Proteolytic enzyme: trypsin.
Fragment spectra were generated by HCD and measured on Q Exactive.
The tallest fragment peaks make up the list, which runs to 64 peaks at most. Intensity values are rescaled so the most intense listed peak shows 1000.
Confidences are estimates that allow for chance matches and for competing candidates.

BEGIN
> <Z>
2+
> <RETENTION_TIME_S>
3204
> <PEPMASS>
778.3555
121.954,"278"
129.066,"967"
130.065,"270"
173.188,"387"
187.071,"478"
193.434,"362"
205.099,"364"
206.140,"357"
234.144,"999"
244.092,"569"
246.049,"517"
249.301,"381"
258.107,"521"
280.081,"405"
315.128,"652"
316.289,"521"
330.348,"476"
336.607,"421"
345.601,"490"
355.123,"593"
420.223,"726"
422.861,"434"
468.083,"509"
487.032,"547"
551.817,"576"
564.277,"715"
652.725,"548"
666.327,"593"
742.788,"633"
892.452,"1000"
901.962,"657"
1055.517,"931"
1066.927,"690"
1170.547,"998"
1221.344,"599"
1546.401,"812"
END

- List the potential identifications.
  GAEGADYLNTGSWSK - 0.99

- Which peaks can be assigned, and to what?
  129.066 is b2; 234.144 is y2; 244.092 is internal GAD; 258.107 is b3; 315.128 is b4; 420.223 is y3; 564.277 is y5; 892.452 is y8; 1055.517 is y9; 1170.547 is y10

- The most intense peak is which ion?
  Identity of m/z 892.452: y8 - the last 8 residues (LNTGSWSK), charge 1+.

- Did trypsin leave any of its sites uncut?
  The peptide contains none.

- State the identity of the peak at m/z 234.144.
  m/z 234.144 is identified as y2, representing the last 2 residues (SK), charge 1+.